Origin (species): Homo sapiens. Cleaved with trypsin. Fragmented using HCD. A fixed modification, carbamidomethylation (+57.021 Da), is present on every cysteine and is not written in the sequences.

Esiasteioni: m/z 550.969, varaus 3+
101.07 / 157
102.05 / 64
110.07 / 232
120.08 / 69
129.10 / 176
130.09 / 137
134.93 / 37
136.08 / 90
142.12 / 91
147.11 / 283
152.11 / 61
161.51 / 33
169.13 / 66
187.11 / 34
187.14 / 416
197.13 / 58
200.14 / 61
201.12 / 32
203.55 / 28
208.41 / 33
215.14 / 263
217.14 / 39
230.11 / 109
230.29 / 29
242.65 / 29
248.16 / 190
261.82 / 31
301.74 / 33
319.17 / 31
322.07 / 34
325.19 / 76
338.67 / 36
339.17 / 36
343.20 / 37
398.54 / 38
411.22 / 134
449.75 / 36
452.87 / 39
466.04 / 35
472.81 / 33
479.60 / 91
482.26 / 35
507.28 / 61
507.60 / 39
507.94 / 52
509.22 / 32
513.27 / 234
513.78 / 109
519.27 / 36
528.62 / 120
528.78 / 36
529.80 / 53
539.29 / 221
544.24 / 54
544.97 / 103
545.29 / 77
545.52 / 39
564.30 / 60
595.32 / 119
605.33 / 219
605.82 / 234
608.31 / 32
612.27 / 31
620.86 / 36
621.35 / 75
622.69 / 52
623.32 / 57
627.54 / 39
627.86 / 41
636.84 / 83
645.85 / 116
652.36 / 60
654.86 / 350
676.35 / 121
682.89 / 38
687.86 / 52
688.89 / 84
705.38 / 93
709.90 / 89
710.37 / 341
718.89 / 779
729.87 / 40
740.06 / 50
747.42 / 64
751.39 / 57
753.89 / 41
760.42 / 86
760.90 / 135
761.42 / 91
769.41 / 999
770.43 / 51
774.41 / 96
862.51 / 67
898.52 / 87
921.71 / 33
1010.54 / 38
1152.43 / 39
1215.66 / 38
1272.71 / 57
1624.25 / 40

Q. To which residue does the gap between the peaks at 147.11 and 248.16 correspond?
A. The step is 101.05; threonine (T) has residue mass 101.05 and matches it.

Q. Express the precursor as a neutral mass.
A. With 1.00728 as the proton mass, (m/z − 1.00728) × 3 = 1649.885 Da.

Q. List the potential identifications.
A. LTQVYRTLHGAYTK (99%)

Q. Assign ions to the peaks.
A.
| m/z | ion |
|---|---|
| 147.11 | y1 |
| 248.16 | y2 |
| 411.22 | y3 |
| 482.26 | y4 |
| 539.29 | y5 |
| 338.67 | y6^2 |
| 654.86 | y11^2 |
| 718.89 | y12^2 |
| 769.41 | y13^2 |
| 513.27 | y13^3 |
| 215.14 | b2 |
| 343.20 | b3 |
| 605.33 | b5 |
| 761.42 | b6 |
| 129.10 | y1-H2O |
| 130.09 | y1-NH3 |
| 645.85 | y11-H2O^2 |
| 710.37 | y12-NH3^2 |
| 760.90 | y13-NH3^2 |
| 197.13 | b2-H2O |
| 325.19 | b3-H2O |
| 187.14 | a2 |
| 544.97 | p-H2O^3 |
| 545.29 | p-NH3^3 |
| 230.11 | internal TQ |
| 101.07 | imm(Q) |
| 110.07 | imm(H) |
| 136.08 | imm(Y) |